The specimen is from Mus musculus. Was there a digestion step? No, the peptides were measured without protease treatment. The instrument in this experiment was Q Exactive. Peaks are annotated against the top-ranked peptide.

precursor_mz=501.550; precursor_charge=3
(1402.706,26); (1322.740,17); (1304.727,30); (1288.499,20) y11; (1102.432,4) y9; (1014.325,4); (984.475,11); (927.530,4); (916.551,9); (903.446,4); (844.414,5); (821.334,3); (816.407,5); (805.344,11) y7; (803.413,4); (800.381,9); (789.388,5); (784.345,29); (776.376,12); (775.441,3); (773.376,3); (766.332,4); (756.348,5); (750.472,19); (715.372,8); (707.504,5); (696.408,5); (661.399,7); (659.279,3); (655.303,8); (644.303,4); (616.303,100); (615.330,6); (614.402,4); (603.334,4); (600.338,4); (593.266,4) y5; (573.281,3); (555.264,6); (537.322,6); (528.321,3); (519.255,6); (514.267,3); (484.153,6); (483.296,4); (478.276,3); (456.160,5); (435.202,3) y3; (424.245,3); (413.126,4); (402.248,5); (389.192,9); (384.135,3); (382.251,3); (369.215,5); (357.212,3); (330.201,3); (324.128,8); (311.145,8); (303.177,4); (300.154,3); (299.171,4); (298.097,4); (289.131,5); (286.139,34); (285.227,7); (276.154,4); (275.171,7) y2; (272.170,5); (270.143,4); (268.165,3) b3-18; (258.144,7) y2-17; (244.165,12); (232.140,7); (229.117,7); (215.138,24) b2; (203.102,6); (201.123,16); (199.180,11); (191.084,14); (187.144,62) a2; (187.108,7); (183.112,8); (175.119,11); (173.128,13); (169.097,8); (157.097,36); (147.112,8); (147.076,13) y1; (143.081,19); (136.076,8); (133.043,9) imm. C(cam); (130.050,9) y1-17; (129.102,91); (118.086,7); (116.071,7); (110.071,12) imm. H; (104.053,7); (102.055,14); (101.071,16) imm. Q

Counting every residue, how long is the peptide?
13 residues in total.

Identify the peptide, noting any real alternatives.
TIADHC(+57.02)PDSAC(+57.02)KQ
Probability correct: 0.99

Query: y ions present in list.
y1, y2, y3, y5, y7, y9 and y11.

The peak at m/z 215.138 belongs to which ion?
m/z 215.138 = b2; the first 2 residues (TI), charge 1+.